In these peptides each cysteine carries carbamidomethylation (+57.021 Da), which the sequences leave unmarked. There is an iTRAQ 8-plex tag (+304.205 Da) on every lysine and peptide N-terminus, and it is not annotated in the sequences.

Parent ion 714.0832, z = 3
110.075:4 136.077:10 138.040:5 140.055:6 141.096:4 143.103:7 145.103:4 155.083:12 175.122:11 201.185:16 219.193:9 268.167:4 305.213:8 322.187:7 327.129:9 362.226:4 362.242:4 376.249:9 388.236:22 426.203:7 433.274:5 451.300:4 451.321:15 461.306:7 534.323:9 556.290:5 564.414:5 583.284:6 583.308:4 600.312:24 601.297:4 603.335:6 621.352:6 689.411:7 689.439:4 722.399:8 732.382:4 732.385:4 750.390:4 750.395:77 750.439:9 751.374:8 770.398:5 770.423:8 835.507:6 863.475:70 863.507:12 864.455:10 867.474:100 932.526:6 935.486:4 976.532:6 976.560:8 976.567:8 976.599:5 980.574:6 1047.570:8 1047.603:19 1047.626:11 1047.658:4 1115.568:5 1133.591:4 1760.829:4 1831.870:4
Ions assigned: 175.122 y(1) | 388.236 y(3) | 600.312 y(5) | 770.423 y(7) | 867.474 y(8) | 376.249 b(1) | 433.274 b(2) | 534.323 b(3) | 621.352 b(4) | 750.395 b(5) | 863.475 b(6) | 976.560 b(7) | 1047.603 b(8) | 583.284 y(5)-NH3 | 603.335 b(4)-H2O | 732.382 b(5)-H2O | 722.399 a(5) | 155.083 int(PG) | 268.167 int(LPG) | 327.129 int(PDN) | 426.203 int(PDNV) | 305.213 tag ion
Match: AGTSEIIAILPGIPDNVR - very strong
Chemical formula: C88[13C]7H162N25[15N]O29
Backbone bonds with an ion: 13 of 17
Residues the ladder does not order: G12-I13, P14-D15, N16-V17

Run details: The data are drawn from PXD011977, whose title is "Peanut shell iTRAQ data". Organism: Arachis hypogaea. Recorded for this sample: run type: fraction series; material: shell; extract: high-pH reversed-phase peptide fraction; itraq channels: mixed treatment conditions. Proteolysis was carried out with trypsin. MS used: TripleTOF 5600.